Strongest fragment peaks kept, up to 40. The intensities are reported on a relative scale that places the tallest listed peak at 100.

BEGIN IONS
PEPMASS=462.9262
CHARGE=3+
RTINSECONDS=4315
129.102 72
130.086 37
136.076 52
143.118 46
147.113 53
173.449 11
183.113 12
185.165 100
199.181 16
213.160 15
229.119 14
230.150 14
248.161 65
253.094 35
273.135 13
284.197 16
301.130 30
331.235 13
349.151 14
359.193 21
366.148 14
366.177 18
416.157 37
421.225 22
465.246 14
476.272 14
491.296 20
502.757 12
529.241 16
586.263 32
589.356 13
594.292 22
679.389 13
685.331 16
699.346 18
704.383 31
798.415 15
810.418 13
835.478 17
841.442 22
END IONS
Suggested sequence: LVGIYHDIVETK [secure, 99%]
Modified residues: none
Elemental formula: C64H103N15O19
Protein match: ParB/Sulfiredoxin domain-containing protein (HMPREF0397_1791, D5RF06)
Species: Fusobacterium nucleatum
Marked peaks: 129.102 [y1-H2O]; 130.086 [y1-NH3]; 136.076 [imm(Y)]; 147.113 [y1]; 185.165 [a2]; 213.160 [b2]; 229.119 [internal DI]; 230.150 [y2-H2O]; 248.161 [y2]; 253.094 [internal HD]; 273.135 [internal YH-CO]; 301.130 [internal YH]; 359.193 [y3-H2O]; 366.177 [internal HDI]; 416.157 [internal YHD]; 421.225 [y7²⁺]; 465.246 [internal HDIV]; 476.272 [y4]; 502.757 [y8²⁺]; 529.241 [internal IYHD]; 589.356 [y5]; 704.383 [y6]; 798.415 [b7]; 841.442 [y7]

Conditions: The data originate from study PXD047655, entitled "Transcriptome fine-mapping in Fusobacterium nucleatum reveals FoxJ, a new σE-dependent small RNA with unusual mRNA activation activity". Sample origin: Fusobacterium nucleatum subsp. nucleatum ATCC 23726. Sample conditions: strain: ATCC 23726; material: cells; genome: NZ_CP028109.1. Proteins were cut into peptides with trypsin. Instrument: Orbitrap Fusion, HCD.